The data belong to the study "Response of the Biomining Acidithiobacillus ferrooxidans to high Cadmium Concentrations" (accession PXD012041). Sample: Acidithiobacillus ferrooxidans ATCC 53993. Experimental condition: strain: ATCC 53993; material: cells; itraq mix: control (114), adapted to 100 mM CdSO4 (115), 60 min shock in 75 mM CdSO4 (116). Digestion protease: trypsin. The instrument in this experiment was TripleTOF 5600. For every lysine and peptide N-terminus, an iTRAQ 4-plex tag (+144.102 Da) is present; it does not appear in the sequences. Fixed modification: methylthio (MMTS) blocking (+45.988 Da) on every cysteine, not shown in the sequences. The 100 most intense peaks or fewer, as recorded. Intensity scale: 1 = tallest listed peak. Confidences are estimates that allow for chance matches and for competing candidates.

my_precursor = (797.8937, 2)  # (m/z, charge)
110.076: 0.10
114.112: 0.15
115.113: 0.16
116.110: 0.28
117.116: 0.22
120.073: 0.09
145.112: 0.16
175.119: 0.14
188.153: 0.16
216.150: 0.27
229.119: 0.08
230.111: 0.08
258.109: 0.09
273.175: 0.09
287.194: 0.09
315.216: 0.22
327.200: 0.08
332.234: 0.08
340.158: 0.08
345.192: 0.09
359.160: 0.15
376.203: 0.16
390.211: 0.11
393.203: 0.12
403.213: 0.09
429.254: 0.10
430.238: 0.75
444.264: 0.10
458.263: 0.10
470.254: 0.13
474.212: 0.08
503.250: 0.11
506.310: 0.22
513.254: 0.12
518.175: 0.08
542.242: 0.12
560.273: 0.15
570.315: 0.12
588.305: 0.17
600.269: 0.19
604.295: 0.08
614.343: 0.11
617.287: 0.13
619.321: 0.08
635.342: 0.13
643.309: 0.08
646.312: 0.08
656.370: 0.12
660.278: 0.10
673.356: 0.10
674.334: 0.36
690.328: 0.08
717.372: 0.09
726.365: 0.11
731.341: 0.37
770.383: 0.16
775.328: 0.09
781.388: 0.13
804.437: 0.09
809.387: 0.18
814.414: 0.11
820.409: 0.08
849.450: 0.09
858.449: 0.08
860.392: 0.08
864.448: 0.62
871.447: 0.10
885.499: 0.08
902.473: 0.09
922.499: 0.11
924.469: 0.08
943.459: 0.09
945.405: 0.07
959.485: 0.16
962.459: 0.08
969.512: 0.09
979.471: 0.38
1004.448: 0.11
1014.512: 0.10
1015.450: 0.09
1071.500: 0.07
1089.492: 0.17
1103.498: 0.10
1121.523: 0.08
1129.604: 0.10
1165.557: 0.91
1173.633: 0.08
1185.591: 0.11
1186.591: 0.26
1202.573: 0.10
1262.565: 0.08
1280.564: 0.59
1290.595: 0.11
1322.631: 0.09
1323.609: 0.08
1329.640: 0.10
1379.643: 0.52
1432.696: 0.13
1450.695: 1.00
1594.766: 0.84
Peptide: AVDWDTQELFAR (confidence 99%)
Modifications: only the fixed ones | Chemical formula: C69[13C]3H107N18[15N]O22 | Calculated mass: 1593.7909 Da | Mass error: -11.3 ppm | Matched intensity: 41% | Taxon: Acidithiobacillus ferrooxidans | Order not shown by the fragments: T6-Q7, F10-A11
Fragment matches: {"1165.557": "y(9)", "430.238": "b(3)", "864.448": "y(7)", "1280.564": "y(10)", "1379.643": "y(11)", "979.471": "y(8)", "731.341": "b(5)", "116.110": "reporter ion", "216.150": "b(1)", "315.216": "b(2)", "506.310": "y(4)", "117.116": "reporter ion", "1089.492": "b(8)", "115.113": "reporter ion", "188.153": "a(1)", "376.203": "y(3)-17", "114.112": "reporter ion", "175.119": "y(1)", "635.342": "y(5)", "1202.573": "b(9)", "690.328": "y(11)(2+)", "1262.565": "y(10)-18", "962.459": "y(8)-17", "1071.500": "b(8)-18"}